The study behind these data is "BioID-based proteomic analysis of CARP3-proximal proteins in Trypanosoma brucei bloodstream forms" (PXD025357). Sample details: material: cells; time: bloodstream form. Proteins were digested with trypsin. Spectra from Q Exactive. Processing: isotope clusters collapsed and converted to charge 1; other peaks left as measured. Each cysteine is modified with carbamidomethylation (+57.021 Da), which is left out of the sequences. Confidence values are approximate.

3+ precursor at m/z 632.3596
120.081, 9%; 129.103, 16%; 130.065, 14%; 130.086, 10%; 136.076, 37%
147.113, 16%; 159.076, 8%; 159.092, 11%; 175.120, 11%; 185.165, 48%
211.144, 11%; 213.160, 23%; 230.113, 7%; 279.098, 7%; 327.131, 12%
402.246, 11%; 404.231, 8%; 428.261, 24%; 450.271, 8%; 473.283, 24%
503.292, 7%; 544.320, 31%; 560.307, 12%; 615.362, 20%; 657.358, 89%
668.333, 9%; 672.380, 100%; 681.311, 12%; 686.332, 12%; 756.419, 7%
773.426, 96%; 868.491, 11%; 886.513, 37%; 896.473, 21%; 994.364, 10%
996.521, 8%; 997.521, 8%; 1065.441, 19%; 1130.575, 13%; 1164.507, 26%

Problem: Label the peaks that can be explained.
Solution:
* 175.120 = y1
* 402.246 = y3
* 473.283 = y4
* 544.320 = y5
* 615.362 = y6
* 672.380 = y7
* 773.426 = y8
* 886.513 = y9
* 213.160 = b2
* 686.332 = b7
* 896.473 = b9
* 185.165 = a2
* 159.076 = TG internal
* 211.144 = PL internal
* 230.113 = TGA internal

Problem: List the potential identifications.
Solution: VIQ(+0.98)TGDAPLILTGAAALNR 90%

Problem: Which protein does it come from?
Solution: Acetyl-CoA carboxylase, putative (Tb08.10K10.720, Q57YR7), residues 1691 to 1709.

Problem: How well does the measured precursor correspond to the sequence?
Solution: Calculation gives m/z 632.3581, hence an error of +2.4 ppm.

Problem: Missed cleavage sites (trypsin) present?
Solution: Missed cleavages: none.

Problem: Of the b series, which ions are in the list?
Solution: b2, b7 and b9.